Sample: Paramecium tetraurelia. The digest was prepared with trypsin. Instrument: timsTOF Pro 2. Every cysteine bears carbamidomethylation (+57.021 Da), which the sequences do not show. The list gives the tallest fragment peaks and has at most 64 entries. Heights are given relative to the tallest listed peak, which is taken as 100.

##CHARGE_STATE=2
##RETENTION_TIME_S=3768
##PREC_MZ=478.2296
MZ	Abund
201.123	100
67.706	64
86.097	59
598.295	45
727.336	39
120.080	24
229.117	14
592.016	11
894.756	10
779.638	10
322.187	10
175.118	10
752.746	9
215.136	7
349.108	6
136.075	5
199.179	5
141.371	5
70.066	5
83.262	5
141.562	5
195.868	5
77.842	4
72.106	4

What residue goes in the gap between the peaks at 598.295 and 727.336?
The interval measures 129.041 and matches glutamate (E), residue mass 129.043.

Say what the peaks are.
86.097,immonium L/I
120.080,immonium F
175.118,y1
201.123,a2
229.117,b2
322.187,y2
598.295,y4
727.336,y5

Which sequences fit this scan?
DLEFEFR - 0.95

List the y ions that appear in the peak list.
y1, y2, y4 and y5.

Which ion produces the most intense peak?
m/z 201.123: a2, the first 2 residues (DL), charge 1+, minus CO.